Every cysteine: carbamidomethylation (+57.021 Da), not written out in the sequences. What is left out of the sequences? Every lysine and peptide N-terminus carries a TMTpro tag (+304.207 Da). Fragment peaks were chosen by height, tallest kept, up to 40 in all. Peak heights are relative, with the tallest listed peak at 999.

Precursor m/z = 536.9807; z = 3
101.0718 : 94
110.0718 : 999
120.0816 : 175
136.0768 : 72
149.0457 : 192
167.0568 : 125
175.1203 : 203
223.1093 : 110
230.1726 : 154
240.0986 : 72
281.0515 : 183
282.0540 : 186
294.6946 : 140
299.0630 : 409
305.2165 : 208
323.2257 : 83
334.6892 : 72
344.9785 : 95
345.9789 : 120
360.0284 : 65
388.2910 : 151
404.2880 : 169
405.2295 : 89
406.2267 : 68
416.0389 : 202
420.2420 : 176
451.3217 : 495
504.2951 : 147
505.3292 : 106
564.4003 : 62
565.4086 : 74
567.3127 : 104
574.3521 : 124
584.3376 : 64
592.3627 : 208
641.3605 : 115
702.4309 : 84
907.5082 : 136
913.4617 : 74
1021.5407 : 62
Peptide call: VTSLSDNHK (confident)
PTMs: only the fixed ones
Elemental formula: C57[13C]14H119N15[15N]4O22
Calculated monoisotopic mass: 1607.9128 Da
Precursor error: +4.6 ppm
Matched intensity: 42%
Measured neutral mass: 1607.920 Da
Residues whose order the peaks leave open: L4-D6
Assigned peaks: 110.0718 immonium H, 294.6946 y2++, 305.2165 cleaved tag, 404.2880 b1+, 451.3217 y1+, 505.3292 b2+, 574.3521 b3-H2O+, 592.3627 b3+, 702.4309 y3+, 907.5082 b6+, 1021.5407 b7+

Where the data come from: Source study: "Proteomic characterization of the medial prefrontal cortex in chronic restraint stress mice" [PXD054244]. Biological source: Mus musculus. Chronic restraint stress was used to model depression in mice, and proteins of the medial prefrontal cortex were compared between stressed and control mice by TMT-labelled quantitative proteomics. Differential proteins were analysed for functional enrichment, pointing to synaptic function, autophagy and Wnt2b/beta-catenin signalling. Conditions of this sample: material: medial prefrontal cortex. The protease used was trypsin. Acquisition instrument: Orbitrap Fusion Lumos.